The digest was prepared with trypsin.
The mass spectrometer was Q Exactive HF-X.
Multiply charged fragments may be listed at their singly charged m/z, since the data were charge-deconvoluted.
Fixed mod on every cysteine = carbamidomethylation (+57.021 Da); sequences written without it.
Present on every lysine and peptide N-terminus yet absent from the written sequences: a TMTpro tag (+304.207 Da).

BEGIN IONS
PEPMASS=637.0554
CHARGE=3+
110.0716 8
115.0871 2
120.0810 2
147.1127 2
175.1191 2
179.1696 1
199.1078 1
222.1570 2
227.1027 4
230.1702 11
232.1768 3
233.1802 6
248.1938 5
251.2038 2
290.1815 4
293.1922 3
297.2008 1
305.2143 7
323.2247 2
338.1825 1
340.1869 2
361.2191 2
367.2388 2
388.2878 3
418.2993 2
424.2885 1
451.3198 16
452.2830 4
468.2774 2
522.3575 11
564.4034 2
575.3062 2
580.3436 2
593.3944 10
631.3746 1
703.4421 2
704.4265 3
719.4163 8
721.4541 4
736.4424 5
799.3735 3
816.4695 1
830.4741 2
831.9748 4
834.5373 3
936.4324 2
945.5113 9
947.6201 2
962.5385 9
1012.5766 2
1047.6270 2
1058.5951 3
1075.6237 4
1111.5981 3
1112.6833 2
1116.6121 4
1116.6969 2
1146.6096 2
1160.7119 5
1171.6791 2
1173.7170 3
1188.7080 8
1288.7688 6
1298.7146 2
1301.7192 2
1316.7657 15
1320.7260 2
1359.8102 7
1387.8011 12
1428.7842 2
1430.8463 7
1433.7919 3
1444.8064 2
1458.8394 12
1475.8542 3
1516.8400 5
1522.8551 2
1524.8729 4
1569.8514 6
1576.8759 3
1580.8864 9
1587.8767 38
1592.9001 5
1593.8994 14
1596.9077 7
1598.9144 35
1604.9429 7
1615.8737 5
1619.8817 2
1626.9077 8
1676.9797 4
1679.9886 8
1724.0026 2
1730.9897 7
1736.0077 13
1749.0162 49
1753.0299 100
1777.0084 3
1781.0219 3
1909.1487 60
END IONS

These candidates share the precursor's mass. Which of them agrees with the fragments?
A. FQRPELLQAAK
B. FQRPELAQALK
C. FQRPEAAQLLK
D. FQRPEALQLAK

FQRPELLQAAK, option A. For the b and y ions, the match counts are 17 for A, 11 for B, 9 for C and 10 for D.

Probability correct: 99%
Fragment annotation:
ion	m/z
imm(F)	120.0810
y3 2+	297.2008
intact tag	305.2143
internal PEL	340.1869
a1	424.2885
y1	451.3198
b1	452.2830
y2	522.3575
b2	580.3436
y3	593.3944
prec-NH3 3+	631.3746
y4-H2O	703.4421
y4-NH3	704.4265
b3-NH3	719.4163
y4	721.4541
b3	736.4424
b4-NH3	816.4695
y5	834.5373
b5-NH3	945.5113
y6	947.6201
b5	962.5385
a6	1047.6270
b6-NH3	1058.5951
b6	1075.6237
a7	1160.7119
b7-NH3	1171.6791
y8	1173.7170
b7	1188.7080
a8	1288.7688
b8	1316.7657
a9	1359.8102
b9	1387.8011
a10	1430.8463
b10	1458.8394
prec	1909.1487